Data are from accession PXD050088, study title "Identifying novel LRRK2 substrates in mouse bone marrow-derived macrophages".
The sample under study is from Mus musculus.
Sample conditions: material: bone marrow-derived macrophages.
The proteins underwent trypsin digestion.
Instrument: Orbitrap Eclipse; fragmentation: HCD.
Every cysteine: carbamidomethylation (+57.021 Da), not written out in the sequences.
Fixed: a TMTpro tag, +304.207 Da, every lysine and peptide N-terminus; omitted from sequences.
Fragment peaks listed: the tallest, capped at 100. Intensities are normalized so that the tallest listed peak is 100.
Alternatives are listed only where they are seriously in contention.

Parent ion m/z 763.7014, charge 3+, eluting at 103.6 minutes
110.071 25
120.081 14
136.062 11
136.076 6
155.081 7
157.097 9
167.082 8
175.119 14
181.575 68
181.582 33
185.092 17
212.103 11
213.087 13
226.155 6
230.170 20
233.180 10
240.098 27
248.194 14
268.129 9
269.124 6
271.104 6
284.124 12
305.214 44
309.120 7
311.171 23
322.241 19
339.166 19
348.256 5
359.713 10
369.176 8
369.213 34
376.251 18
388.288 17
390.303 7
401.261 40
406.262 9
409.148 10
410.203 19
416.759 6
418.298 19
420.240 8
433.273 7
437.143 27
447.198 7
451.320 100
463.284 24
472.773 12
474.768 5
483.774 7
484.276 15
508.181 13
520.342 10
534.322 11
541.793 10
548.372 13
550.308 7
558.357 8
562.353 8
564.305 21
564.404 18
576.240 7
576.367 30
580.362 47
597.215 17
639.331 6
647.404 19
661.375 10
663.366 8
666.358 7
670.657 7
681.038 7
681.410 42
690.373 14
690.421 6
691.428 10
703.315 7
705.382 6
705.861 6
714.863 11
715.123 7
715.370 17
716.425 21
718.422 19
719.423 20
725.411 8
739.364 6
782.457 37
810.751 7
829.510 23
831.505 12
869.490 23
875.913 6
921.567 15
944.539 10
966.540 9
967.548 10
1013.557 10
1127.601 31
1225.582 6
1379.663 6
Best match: ASLAS(ph)LDS(ph)NPSTTEK (high)
Modifications: phosphorylation on S5 and phosphorylation on S8; Error: -0.5 ppm; Matched intensity: 33%; Bonds covered: 10 of 14; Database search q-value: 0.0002; Species: Mus musculus; Neutral mass: 2288.082 Da; Residues the ladder does not order: S5-N9
Assigned peaks: 451.320 y1 | 580.362 y2 | 681.410 y3 | 782.457 y4 | 869.490 y5 | 966.540 y6 | 483.774 y6(2+) | 376.251 b1 | 463.284 b2 | 576.367 b3 | 647.404 b4 | 562.353 y2-H2O | 474.768 y6-H2O(2+) | 558.357 b3-H2O | 716.425 b5-H3PO4 | 829.510 b6-H3PO4 | 944.539 b7-H3PO4 | 1225.582 b9-H3PO4 | 348.256 a1 | 548.372 a3 | 305.214 cleaved tag | 967.548 y6+i